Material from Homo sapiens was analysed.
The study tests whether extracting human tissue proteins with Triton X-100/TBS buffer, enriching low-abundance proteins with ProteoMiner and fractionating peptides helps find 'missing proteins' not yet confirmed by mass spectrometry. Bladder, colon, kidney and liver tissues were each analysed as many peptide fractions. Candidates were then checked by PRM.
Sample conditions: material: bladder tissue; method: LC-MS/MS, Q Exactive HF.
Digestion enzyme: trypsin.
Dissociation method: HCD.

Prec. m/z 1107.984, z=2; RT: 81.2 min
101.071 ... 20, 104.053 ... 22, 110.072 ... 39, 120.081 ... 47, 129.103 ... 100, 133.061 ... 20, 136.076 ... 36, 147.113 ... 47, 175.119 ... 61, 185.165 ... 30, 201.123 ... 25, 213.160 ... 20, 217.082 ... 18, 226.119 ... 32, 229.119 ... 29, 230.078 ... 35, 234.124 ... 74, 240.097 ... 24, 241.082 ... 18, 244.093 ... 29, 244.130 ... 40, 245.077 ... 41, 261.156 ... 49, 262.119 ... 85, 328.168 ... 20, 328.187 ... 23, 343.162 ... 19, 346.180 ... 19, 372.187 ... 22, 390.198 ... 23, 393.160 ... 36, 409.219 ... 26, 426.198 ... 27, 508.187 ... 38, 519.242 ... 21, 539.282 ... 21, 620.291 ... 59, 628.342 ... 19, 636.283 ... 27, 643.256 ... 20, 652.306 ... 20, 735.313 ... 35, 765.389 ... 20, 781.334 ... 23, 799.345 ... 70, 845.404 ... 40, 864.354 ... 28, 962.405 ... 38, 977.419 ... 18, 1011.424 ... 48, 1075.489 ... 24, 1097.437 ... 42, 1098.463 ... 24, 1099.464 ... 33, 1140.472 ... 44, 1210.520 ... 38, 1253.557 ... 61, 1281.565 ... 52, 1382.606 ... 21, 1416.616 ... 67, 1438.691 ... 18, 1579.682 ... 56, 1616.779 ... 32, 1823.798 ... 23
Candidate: NFMDKYYLEFEDTEENK
Confidence: secure
PTMs: none | Molecular formula: C99H139N21O35S | Calculated mass: 2213.9463 Da | Matched intensity: 61% | Precursor neutral mass: 2213.953 Da | Order not fixed by the main ion series: N1-F2
Annotated peaks: 129.103 (y(1)-H2O) | 262.119 (b(2)) | 234.124 (a(2)) | 799.345 (b(6)) | 1416.616 (y(11)) | 1253.557 (y(10)) | 620.291 (y(5)) | 1579.682 (y(12)) | 261.156 (y(2)) | 1011.424 (y(8)) | 147.113 (y(1)) | 120.081 (immonium F) | 1140.472 (y(9)) | 245.077 (int. ED) | 244.130 (y(2)-NH3) | 962.405 (b(7)) | 508.187 (b(4)) | 393.160 (b(3)) | 136.076 (immonium Y) | 735.313 (y(6)) | 1099.464 (prec-NH3^2+) | 244.093 (int. EN) | 864.354 (y(7)) | 636.283 (b(5)) | 1075.489 (b(8)) | 781.334 (b(6)-H2O) | 390.198 (y(3)) | 372.187 (y(3)-H2O) | 104.053 (immonium M) | 519.242 (y(4)) | 977.419 (y(15)^2+) | 217.082 (int. DT)